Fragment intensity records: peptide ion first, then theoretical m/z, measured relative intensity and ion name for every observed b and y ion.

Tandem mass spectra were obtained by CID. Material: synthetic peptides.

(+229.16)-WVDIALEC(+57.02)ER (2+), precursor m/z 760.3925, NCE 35
- 1345.666 = 100 "b9"
- 1216.623 = 50 "b8"
- 1104.535 = 210 "y9"
- 1056.593 = 240 "b7"
- 1005.467 = 240 "y8"
- 927.550 = 140 "b6"
- 890.440 = 1000 "y7"
- 814.466 = 220 "b5"
- 777.356 = 130 "y6"
- 743.429 = 260 "b4"
- 706.319 = 170 "y5"
- 630.345 = 900 "b3"
- 593.235 = 60 "y4"
- 515.318 = 150 "b2"
- 503.237 = 20 "y8(2+)"
- 464.192 = 180 "y3"
- 445.724 = 20 "y7(2+)"
- 416.250 = 230 "b1"
- 389.182 = 10 "y6(2+)"
- 304.162 = 20 "y2"

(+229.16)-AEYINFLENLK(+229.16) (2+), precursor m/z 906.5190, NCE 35
- 1511.831 = 290 "y10"
- 1436.762 = 430 "b10"
- 1382.788 = 580 "y9"
- 1323.678 = 360 "b9"
- 1219.725 = 530 "y8"
- 1209.635 = 640 "b8"
- 1106.641 = 1000 "y7"
- 1080.593 = 450 "b7"
- 992.598 = 510 "y6"
- 967.509 = 680 "b6"
- 845.529 = 650 "y5"
- 820.440 = 740 "b5"
- 732.445 = 600 "y4"
- 706.397 = 700 "b4"
- 603.403 = 740 "y3"
- 593.313 = 930 "b3"
- 489.360 = 290 "y2"
- 430.250 = 760 "b2"
- 376.276 = 540 "y1"
- 301.207 = 170 "b1"

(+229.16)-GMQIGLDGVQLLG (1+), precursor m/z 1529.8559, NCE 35
- 1454.824 = 590 "b12"
- 1341.740 = 490 "b11"
- 1228.656 = 530 "b10"
- 1100.597 = 380 "b9"
- 1001.529 = 220 "b8"
- 944.507 = 1000 "b7"
- 829.480 = 130 "b6"
- 716.396 = 140 "b5"
- 659.375 = 140 "b4"
- 546.291 = 130 "b3"

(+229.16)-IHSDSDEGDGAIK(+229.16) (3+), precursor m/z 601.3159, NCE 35
- 1013.474 = 20 "b7"
- 918.509 = 20 "y7"
- 884.431 = 30 "b6"
- 789.467 = 70 "y6"
- 769.404 = 30 "b5"
- 732.445 = 50 "y5"
- 730.347 = 20 "y12(2+)"
- 713.836 = 420 "b12(2+)"
- 682.372 = 30 "b4"
- 661.817 = 20 "y11(2+)"
- 657.294 = 1000 "b11(2+)"
- 621.775 = 450 "b10(2+)"
- 618.301 = 50 "y10(2+)"
- 617.418 = 170 "y4"
- 593.265 = 230 "b9(2+)"
- 567.345 = 60 "b3"
- 560.397 = 120 "y3"
- 535.751 = 110 "b8(2+)"
- 517.272 = 50 "y8(2+)"
- 507.241 = 190 "b7(2+)"
- 489.360 = 440 "y2"
- 480.313 = 30 "b2"
- 459.758 = 30 "y7(2+)"
- 442.719 = 160 "b6(2+)"
- 395.237 = 10 "y6(2+)"
- 385.206 = 20 "b5(2+)"
- 376.276 = 500 "y1"
- 343.254 = 10 "b1"
- 341.690 = 10 "b4(2+)"

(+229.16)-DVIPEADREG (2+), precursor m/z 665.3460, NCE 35
- 985.495 = 277 "y9"
- 969.509 = 426 "b7"
- 886.427 = 213 "y8"
- 854.482 = 85 "b6"
- 783.445 = 404 "b5"
- 773.342 = 734 "y7"
- 676.290 = 21 "y6"
- 654.402 = 21 "b4"
- 627.830 = 192 "b9(2+)"
- 563.309 = 362 "b8(2+)"
- 557.350 = 1000 "b3"
- 547.247 = 479 "y5"
- 476.210 = 21 "y4"
- 444.266 = 564 "b2"
- 443.717 = 43 "y8(2+)"
- 361.183 = 489 "y3"
- 345.197 = 351 "b1"

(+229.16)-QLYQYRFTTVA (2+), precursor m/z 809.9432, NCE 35
- 1430.763 = 50 "b9"
- 1329.715 = 30 "b8"
- 1261.658 = 450 "y10"
- 1228.668 = 20 "b7"
- 1148.573 = 440 "y9"
- 1081.599 = 40 "b6"
- 985.510 = 210 "y8"
- 925.498 = 210 "b5"
- 857.452 = 160 "y7"
- 765.419 = 1000 "b10(2+)"
- 762.435 = 470 "b4"
- 715.885 = 530 "b9(2+)"
- 694.388 = 710 "y6"
- 665.361 = 240 "b8(2+)"
- 634.376 = 280 "b3"
- 614.837 = 80 "b7(2+)"
- 541.303 = 180 "b6(2+)"
- 471.313 = 290 "b2"
- 358.229 = 380 "b1"

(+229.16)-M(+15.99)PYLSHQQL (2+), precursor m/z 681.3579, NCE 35
- 1102.555 = 70 "b7"
- 985.510 = 93 "y8"
- 974.497 = 233 "b6"
- 837.438 = 116 "b5"
- 750.406 = 116 "b4"
- 725.394 = 23 "y6"
- 637.322 = 47 "b3"
- 615.811 = 1000 "b8(2+)"
- 612.310 = 93 "y5"
- 551.781 = 651 "b7(2+)"
- 525.278 = 70 "y4"
- 487.752 = 70 "b6(2+)"
- 474.258 = 47 "b2"
- 388.219 = 23 "y3"
- 377.206 = 70 "b1"

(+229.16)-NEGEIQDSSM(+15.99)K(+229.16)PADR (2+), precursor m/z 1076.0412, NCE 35
- 1976.964 = 158 "b14"
- 1136.593 = 474 "y8"
- 1015.489 = 1000 "b7"
- 988.985 = 211 "b14(2+)"
- 962.529 = 53 "y6"
- 900.462 = 105 "b6"
- 839.917 = 53 "y13(2+)"
- 815.494 = 53 "y5"
- 772.404 = 105 "b5"
- 659.320 = 105 "b4"
- 473.256 = 105 "b2"
- 458.236 = 105 "y4"

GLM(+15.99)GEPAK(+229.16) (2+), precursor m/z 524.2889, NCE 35
- 730.430 = 80 "y5"
- 673.408 = 40 "y4"
- 672.302 = 30 "b7"
- 544.366 = 1000 "y3"
- 504.212 = 660 "b5"
- 495.778 = 20 "y7(2+)"
- 447.313 = 30 "y2"
- 439.236 = 100 "y6(2+)"
- 376.276 = 60 "y1"
- 375.170 = 20 "b4"
- 318.148 = 40 "b3"